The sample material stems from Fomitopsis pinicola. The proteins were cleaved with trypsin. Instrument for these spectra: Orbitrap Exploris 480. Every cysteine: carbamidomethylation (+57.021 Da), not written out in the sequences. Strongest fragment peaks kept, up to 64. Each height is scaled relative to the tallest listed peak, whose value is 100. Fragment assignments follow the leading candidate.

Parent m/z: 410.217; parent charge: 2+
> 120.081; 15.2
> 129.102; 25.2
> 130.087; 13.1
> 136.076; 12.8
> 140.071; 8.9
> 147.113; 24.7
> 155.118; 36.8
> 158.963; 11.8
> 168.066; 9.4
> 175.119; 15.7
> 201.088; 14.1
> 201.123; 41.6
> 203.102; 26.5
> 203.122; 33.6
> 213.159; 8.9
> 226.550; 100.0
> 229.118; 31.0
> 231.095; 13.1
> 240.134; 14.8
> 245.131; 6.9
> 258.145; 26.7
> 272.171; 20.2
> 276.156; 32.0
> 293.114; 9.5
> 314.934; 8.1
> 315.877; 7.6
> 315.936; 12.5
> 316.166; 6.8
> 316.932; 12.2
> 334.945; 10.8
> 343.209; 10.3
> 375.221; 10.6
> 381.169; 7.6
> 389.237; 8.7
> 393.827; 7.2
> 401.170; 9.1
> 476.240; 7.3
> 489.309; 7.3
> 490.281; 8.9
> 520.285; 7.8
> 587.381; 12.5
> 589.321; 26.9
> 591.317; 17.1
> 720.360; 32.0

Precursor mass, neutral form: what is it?
The neutral mass is 818.419 Da, from (m/z − 1.00728) × 2.

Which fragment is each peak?
129.102 is y1-H2O; 130.087 is y1-NH3; 147.113 is y1; 201.123 is a2; 229.118 is b2; 258.145 is y2-H2O; 276.156 is y2; 316.166 is AMI internal; 389.237 is y3; 520.285 is y4; 591.317 is y5; 720.360 is y6

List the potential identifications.
VEAMIEK (almost certain)

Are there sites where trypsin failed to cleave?
There are none.

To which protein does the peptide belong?
MYND-type domain-containing protein (FOMPIDRAFT_1109036, S8E4E2, Fomitopsis schrenkii), residues 531 to 537.

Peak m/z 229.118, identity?
mz=229.118; ion=b2; description=the first 2 residues (VE), charge 1+

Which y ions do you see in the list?
y1, y2, y3, y4, y5 and y6.